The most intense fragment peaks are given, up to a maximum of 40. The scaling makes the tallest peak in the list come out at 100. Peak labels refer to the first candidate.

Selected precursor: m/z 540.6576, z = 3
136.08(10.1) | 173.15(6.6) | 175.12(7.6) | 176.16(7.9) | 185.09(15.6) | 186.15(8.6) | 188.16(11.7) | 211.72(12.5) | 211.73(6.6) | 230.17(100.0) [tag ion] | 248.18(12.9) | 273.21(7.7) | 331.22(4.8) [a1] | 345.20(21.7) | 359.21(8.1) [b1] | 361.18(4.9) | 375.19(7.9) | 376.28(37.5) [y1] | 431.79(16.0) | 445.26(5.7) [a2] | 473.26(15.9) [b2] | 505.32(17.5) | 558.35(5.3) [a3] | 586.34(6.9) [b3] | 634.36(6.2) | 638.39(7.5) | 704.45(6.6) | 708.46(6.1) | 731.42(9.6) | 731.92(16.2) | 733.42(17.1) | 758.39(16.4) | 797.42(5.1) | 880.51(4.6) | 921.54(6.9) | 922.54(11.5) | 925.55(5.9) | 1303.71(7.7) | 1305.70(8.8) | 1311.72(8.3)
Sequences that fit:
#1 (tmt)-ENIGK(tmt)EDK(tmt) | 90%
PTMs: a TMT 6/10/11-plex tag on the N-terminus, a TMT 6/10/11-plex tag on K5 and a TMT 6/10/11-plex tag on K8
Molecular formula: C62[13C]12H125N14[15N]3O22
Mass error: +0.7 ppm
Share of listed intensity explained: 37%
Protein: DNA polymerase nu (Poln, Q7TQ07)
Location: 142-149
Stretches of unproven order: G4-D7

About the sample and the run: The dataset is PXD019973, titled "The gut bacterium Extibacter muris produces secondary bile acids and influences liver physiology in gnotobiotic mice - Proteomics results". This one is from Mus musculus. Sample details: material: liver. The digestion used trypsin. Which instrument? Q Exactive HF.